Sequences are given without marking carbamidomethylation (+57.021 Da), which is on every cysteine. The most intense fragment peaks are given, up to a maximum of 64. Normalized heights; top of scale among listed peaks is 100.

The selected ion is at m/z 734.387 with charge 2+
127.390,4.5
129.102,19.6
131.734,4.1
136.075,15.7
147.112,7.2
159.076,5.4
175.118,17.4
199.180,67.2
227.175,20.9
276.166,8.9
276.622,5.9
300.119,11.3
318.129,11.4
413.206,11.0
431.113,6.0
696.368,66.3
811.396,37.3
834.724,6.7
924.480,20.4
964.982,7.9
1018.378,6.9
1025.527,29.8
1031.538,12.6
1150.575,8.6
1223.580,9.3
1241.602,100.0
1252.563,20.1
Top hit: IISETLN[Deamidated]GTYSIR
Match confidence: 99%
Close rivals: nothing close
Modified residues: deamidation on N7
Molecular formula: C64H106N16O23
Calculated monoisotopic mass: 1466.7617 Da
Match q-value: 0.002
Observed mass: 1466.759 Da
Peak labels:
175.118 → y1
696.368 → y6
811.396 → y7
924.480 → y8
1025.527 → y9
1241.602 → y11
227.175 → b2
1223.580 → y11-H2O
199.180 → a2
159.076 → int(GT)
300.119 → int(SET-H2O)
318.129 → int(SET)
136.075 → immonium Y

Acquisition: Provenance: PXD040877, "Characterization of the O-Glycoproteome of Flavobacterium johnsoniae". The sample originates from Flavobacterium johnsoniae UW101. The sample: strain: UW101; extract: SDS-PAGE gel bands, trypsin digest. Protein digestion was performed with trypsin. Instrument | Orbitrap Fusion Lumos.